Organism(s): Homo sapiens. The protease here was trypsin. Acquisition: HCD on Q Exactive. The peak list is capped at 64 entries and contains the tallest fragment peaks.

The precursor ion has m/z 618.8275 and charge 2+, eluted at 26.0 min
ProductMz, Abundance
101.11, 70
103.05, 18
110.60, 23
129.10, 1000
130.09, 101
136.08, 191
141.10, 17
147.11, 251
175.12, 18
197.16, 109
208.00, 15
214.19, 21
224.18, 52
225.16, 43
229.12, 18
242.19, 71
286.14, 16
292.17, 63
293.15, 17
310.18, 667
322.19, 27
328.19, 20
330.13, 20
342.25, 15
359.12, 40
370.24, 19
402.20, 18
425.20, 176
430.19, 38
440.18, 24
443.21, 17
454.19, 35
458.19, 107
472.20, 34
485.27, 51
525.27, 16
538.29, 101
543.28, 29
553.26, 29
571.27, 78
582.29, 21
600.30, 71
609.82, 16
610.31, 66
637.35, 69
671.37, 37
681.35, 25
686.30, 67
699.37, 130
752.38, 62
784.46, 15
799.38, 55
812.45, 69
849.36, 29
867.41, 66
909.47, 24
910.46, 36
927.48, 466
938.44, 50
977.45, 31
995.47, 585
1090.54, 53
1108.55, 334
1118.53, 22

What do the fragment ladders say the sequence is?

The precursor ion at m/z 618.8275 carries charge 2+, so its neutral mass is 1235.640 Da.

y ladder, starting at 19.018 for water plus a proton, read from the C-terminus:
y1 147.11: +128.09 = K
y2 310.18: +163.07 = Y
y3 425.20: +115.02 = D
y4 538.29: +113.09 = L/I
y5 637.35: +99.06 = V
y6 752.38: +115.03 = D
y7 867.41: +115.03 = D
y8 938.44: +71.03 = A
y9 995.47: +57.03 = G
y10 1108.55: +113.08 = L/I
From the last y ion to the whole peptide (MH+): 128.10 = K

b ions: N-terminus first, starting mass one proton (1.007):
b2 242.19: +241.18 = a gap that fits K + L/I (order open)
b? 370.24: +128.05 = a gap that fits Q, or A + G (order open)
b? 485.27: +115.03 = D
b? 600.30: +115.03 = D
b? 699.37: +99.07 = V
b? 812.45: +113.08 = L/I
b? 927.48: +115.03 = D
b? 1090.54: +163.06 = Y
Mass difference, last b ion to MH+ minus H2O: 128.10 = K

Matched to KLGADDVIDYK, 1235.640 Da calc. Telling L from I takes more than these masses.

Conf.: secure
Peak annotations:
a1: 101.11
y1-H2O: 129.10
y1-NH3: 130.09
immonium Y: 136.08
y1: 147.11
a2: 214.19
b2-H2O: 224.18
b2-NH3: 225.16
int. ID: 229.12
b2: 242.19
y2-H2O: 292.17
y2-NH3: 293.15
y2: 310.18
int. DVI: 328.19
int. DDV: 330.13
a4: 342.25
int. GADD: 359.12
b4: 370.24
y3: 425.20
int. DDVI: 443.21
b5: 485.27
y4: 538.29
b6-H2O: 582.29
b6: 600.30
precursor-H2O(2+): 609.82
precursor-NH3(2+): 610.31
y5: 637.35
a7: 671.37
b7-H2O: 681.35
b7: 699.37
y6: 752.38
a8: 784.46
b8: 812.45
y7: 867.41
b9-H2O: 909.47
b9-NH3: 910.46
b9: 927.48
y8: 938.44
y9-H2O: 977.45
y9: 995.47
b10: 1090.54
y10: 1108.55